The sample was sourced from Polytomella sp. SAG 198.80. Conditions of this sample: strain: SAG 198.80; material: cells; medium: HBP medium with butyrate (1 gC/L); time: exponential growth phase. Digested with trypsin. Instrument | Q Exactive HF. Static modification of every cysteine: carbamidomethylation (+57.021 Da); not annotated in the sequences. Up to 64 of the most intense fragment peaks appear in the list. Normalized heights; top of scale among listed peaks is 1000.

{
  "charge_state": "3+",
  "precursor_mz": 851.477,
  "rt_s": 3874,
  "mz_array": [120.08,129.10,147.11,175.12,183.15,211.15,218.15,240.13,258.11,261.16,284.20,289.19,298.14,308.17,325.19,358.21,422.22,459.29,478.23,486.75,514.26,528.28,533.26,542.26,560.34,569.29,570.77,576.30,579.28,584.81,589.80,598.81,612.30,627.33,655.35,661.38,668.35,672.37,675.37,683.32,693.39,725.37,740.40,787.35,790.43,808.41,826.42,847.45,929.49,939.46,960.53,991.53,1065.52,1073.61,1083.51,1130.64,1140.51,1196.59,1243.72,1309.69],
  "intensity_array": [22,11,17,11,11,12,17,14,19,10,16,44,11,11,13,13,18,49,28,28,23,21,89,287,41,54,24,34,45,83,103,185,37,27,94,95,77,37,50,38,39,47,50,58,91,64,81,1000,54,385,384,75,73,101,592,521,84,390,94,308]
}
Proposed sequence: LGHNFVGTEQLLLGLIGETTGIAAK
Confidence: almost certain, 99%
Alternative assignments: none
Formula: C115H190N30O35
Explained intensity: 80%
Bond coverage: 21 of 24
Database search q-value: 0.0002
Fragment matches:
847.45 y9
1083.51 b10
1130.64 y12
1196.59 b11
960.53 y10
1309.69 b12
542.26 b10^2+
598.81 b11^2+
589.80 b11-18^2+
1073.61 y11
661.38 y7
1243.72 y13
655.35 b12^2+
790.43 y8
533.26 b10-18^2+
826.42 b8
668.35 b6
1065.52 b10-18
808.41 b8-18
569.29 b5
740.40 b14^2+
459.29 y5
725.37 b7
289.19 y3
560.34 y6
478.23 b9^2+
120.08 imm(F)
258.11 int(EQ)
422.22 b4
147.11 y1
218.15 y2
284.20 int(LLG)
129.10 y1-18
308.17 b3